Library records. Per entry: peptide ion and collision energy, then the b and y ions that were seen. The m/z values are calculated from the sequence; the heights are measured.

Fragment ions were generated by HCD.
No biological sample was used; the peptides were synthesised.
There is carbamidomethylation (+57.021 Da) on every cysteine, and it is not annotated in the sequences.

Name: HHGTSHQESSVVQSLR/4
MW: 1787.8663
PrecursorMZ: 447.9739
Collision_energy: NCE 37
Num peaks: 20
138.07 19 b2^2
175.12 592 y1
252.15 21 y4^2
275.13 543 b2
288.20 130 y2
329.15 114 b6^2
375.24 701 y3
393.18 419 b7^2
433.19 33 b4
457.70 423 b8^2
501.21 179 b9^2
503.29 999 y4
520.23 125 b5
544.73 80 b10^2
594.26 37 b11^2
602.36 268 y5
657.29 180 b6
751.34 34 b14^2
785.34 34 b7
914.39 20 b8

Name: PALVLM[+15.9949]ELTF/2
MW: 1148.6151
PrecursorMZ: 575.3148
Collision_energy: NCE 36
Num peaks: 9
166.09 999 y1
169.10 688 b2
267.13 674 y2
282.18 759 b3
381.25 566 b4
494.33 531 b5
641.37 235 b6
770.41 469 b7
883.50 40 b8

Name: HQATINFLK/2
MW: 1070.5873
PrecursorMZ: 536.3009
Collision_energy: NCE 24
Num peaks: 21
147.11 279 y1
260.20 121 y2
266.12 752 b2
276.15 9 b5^2
333.17 40 b6^2
337.16 76 b3
368.22 10 y6^2
406.71 110 b7^2
407.27 65 y3
438.21 34 b4
463.25 20 b8^2
467.77 128 y8^2
521.31 90 y4
551.29 40 b5
634.39 47 y5
665.34 238 b6
735.44 143 y6
806.48 999 y7
812.40 349 b7
925.49 232 b8
934.54 583 y8

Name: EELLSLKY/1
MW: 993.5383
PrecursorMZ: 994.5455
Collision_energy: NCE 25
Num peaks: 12
259.09 230 b2
310.18 687 y2
372.18 729 b3
423.26 403 y3
485.26 392 b4
510.29 858 y4
572.29 999 b5
623.38 365 y5
685.38 608 b6
736.46 469 y6
813.47 314 b7
865.50 100 y7

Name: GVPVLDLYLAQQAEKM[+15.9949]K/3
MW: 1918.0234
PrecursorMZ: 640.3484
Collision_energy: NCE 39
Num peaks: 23
147.11 298 y1
157.10 521 b2
254.15 97 b3
294.15 796 y2
311.67 32 y5^2
422.24 642 y3
475.24 165 y8^2
531.78 265 y9^2
551.29 394 y4
613.32 207 y10^2
622.32 735 y5
669.86 167 y11^2
727.37 115 y12^2
750.38 481 y6
783.91 267 y13^2
833.45 88 y14^2
878.44 285 y7
949.48 999 y8
1062.56 537 y9
1225.62 247 y10
1338.71 39 y11
1453.74 80 y12
1566.82 47 y13

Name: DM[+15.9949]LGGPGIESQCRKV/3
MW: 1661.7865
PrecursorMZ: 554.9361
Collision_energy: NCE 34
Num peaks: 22
118.09 134 y1
246.18 65 y2
263.07 996 b2
345.69 18 y5^2
376.15 71 b3
389.21 119 y6^2
402.28 71 y3
453.73 83 y7^2
490.20 12 b5
510.27 87 y8^2
538.78 74 y9^2
562.31 155 y4
587.31 873 y10^2
615.82 510 y11^2
644.33 999 y12^2
690.37 145 y5
700.87 561 y13^2
777.40 498 y6
906.45 560 y7
1019.53 60 y8
1076.55 108 y9
1173.60 15 y10

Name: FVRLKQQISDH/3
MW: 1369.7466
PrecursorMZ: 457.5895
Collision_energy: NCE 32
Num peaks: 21
156.08 999 y1
202.13 17 b3^2
247.14 52 b2
271.10 211 y2
322.72 41 b5^2
358.14 528 y3
386.75 236 b6^2
403.25 217 b3
428.22 15 y7^2
450.77 76 b7^2
471.22 324 y4
507.32 33 b8^2
516.33 98 b4
562.81 110 y9^2
599.28 67 y5
608.35 104 b10^2
612.35 106 y10^2
644.42 414 b5
727.34 24 y6
772.48 97 b6
900.54 33 b7

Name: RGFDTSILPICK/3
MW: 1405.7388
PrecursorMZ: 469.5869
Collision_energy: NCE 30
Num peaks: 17
147.11 27 y1
214.13 3 b2
238.62 2 b4^2
259.14 180 y4^2
307.14 527 y2
315.69 38 y5^2
361.20 31 b3
420.23 101 y3
476.23 169 b4
517.28 999 y4
577.27 81 b5
630.36 263 y5
664.30 546 b6
743.45 49 y6
777.39 506 b7
830.48 15 y7
890.47 41 b8

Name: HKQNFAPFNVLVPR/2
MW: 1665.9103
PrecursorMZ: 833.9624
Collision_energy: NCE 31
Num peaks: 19
175.12 168 y1
266.16 836 b2
272.17 441 y2
371.24 77 y3
394.22 148 b3
484.32 83 y4
508.26 106 b4
592.30 37 b10^2
655.33 161 b5
697.44 42 y6
726.37 254 b6
765.43 383 y13^2
844.50 43 y7
941.56 943 y8
1012.59 507 y9
1159.66 276 y10
1273.71 459 y11
1395.75 108 b12
1401.76 999 y12

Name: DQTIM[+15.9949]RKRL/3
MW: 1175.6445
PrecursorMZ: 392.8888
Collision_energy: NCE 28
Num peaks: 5
244.09 182 b2
360.22 178 y5^2
416.76 185 y6^2
467.29 999 y7^2
531.32 181 y8^2

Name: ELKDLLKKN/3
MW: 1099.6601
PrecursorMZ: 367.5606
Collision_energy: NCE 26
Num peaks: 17
133.06 164 y1
195.13 42 y3^2
251.67 129 y4^2
261.16 340 y2
308.21 718 y5^2
365.73 165 y6^2
389.25 802 y3
420.76 39 b7^2
429.77 492 y7^2
484.81 999 b8^2
486.26 92 b4
486.32 163 y8^2
502.33 324 y4
599.34 42 b5
615.42 64 y5
730.45 92 y6
840.52 38 b7